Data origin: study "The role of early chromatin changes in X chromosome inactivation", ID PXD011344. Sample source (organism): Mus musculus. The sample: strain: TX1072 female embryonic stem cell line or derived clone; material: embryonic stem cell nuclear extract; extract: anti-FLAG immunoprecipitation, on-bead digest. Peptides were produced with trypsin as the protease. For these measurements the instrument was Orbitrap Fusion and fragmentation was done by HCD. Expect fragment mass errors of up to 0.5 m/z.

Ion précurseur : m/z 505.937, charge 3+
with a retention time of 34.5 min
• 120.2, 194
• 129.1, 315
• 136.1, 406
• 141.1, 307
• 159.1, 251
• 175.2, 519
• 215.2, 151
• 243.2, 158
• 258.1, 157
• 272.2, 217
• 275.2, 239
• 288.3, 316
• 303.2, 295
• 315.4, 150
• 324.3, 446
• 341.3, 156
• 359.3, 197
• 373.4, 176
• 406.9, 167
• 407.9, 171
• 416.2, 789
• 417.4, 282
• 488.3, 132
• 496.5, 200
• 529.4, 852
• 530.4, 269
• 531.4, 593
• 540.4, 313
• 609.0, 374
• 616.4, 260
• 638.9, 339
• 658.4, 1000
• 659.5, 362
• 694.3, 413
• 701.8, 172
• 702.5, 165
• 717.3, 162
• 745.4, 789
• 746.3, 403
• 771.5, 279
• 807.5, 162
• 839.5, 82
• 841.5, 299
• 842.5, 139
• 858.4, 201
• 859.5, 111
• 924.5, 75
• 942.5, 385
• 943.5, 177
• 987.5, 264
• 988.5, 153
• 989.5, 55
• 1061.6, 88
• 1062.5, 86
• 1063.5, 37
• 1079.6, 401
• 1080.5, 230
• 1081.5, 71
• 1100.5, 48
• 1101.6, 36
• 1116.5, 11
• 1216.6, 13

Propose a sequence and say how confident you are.
AMREQELELLQR (firm, 99%)

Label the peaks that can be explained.
y1 at 175.2; y2 at 303.2; b3 at 359.3; b6^2 at 373.4; y3 at 416.2; y3 M+1 at 417.4; b4 at 488.3; y4 at 529.4; y4 M+1 at 530.4; b5 at 616.4; y5 at 658.4; y5 M+1 at 659.5; b6 at 745.4; b6 M+1 at 746.3; y6 at 771.5; b7-NH3 at 841.5; b7-NH3 M+1 at 842.5; b7 at 858.4; b7 M+1 at 859.5; b8 at 987.5; b8 M+1 at 988.5; b9 at 1100.5; b9 M+1 at 1101.6

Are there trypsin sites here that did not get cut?
Yes, 1; the enzyme did not cut after R3.